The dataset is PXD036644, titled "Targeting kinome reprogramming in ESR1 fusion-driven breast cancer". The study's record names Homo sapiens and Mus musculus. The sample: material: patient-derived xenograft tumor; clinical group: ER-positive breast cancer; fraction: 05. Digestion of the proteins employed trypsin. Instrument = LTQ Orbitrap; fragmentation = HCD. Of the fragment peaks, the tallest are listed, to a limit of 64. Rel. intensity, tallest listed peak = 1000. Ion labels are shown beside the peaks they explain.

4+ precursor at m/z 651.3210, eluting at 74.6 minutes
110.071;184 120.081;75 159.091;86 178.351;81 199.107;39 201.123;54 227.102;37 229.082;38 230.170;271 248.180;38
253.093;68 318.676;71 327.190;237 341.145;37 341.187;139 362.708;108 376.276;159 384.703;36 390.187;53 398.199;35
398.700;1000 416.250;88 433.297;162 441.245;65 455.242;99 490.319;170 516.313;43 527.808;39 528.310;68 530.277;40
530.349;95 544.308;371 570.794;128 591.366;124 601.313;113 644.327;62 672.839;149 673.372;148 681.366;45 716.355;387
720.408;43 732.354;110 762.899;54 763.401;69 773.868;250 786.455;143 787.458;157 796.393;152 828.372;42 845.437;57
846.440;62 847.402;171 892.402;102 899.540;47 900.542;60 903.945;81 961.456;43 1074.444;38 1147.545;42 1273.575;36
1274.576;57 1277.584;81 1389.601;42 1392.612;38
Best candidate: no peptide assigned